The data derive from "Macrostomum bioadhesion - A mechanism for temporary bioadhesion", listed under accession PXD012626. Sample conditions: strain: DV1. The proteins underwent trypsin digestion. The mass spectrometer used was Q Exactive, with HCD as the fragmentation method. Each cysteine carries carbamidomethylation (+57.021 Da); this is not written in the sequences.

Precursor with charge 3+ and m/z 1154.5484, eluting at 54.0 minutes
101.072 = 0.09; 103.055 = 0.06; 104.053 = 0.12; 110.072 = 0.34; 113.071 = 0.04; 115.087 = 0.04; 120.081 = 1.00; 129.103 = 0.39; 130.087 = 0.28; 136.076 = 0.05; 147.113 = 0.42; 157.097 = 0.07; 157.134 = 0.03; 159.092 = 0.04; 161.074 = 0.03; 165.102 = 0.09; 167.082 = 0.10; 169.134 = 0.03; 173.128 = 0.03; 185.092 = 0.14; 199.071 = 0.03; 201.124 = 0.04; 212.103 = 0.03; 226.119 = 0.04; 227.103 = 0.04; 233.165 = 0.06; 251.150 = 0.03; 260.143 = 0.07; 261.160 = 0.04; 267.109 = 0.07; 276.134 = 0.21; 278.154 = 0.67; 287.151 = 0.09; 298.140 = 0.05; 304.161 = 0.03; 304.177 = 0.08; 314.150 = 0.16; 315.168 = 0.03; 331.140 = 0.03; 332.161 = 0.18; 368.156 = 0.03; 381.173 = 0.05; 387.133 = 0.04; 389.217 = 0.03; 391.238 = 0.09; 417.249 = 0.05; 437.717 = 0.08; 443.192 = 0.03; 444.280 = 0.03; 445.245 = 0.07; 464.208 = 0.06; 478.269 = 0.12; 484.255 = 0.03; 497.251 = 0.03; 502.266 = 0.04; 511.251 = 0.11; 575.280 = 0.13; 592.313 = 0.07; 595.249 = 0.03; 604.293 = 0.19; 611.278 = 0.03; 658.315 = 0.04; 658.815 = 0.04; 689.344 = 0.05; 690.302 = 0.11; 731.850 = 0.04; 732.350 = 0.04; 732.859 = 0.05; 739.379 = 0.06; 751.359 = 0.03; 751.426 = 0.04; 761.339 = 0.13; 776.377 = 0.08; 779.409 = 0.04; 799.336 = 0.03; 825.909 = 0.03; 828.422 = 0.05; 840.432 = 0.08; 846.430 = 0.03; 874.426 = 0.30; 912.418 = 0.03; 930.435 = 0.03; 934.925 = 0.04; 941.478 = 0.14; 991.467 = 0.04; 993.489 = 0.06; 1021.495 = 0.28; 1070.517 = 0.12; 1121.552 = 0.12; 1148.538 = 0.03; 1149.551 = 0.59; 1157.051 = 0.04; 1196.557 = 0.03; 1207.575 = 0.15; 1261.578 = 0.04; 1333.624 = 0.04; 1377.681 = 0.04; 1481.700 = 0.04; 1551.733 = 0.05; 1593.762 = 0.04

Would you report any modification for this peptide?
No modification to report.

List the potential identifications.
FRCPEALFQPSFLGMESSGIHETTFNSIMK
Match confidence: 99%

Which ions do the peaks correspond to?
101.072	immonium Q
104.053	immonium M
110.072	immonium H
120.081	immonium F
129.103	y(1)-H2O+
130.087	y(1)-NH3+
147.113	y(1)+
157.097	PS-CO internal
167.082	PS-H2O internal
173.128	SI-CO internal
185.092	PS internal
201.124	SI internal
226.119	QP internal
227.103	PE internal
233.165	LF-CO internal
251.150	IH internal
260.143	y(2)-H2O+
261.160	LF internal
267.109	HE internal
276.134	FQ internal
278.154	y(2)+
287.151	b(2)-NH3+
298.140	PEA internal
304.177	b(2)+
314.150	PSF-H2O internal
315.168	NSI internal
332.161	PSF internal
368.156	HET internal
381.173	b(6)++
387.133	CPE internal
389.217	LFQ internal
391.238	y(3)+
437.717	b(7)++
445.245	PSFL internal
464.208	b(3)+
478.269	y(4)+
502.266	PSFLG internal
511.251	b(8)++
575.280	b(9)++
592.313	y(5)+
604.293	y(10)++
658.315	b(11)-H2O++
658.815	b(11)-NH3++
689.344	y(12)++
690.302	b(5)+
731.850	b(12)-H2O++
732.350	b(12)-NH3++
732.859	y(13)++
739.379	y(6)+
761.339	b(6)+
776.377	y(14)++
825.909	b(14)++
840.432	y(7)+
846.430	a(7)+
874.426	b(7)+
934.925	y(17)++
941.478	y(8)+
991.467	y(18)++
1021.495	b(8)+
1070.517	y(9)+
1121.552	a(9)+
1148.538	precursor-H2O+++
1149.551	b(9)+
1157.051	y(21)++
1196.557	b(21)++
1207.575	y(10)+
1333.624	b(11)+
1377.681	y(12)+
1551.733	y(14)+

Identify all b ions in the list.
b2, b3, b5, b6, b7, b8, b9, b11, b14 and b21.

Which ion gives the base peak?
m/z 120.081 = immonium F; the immonium ion of phenylalanine.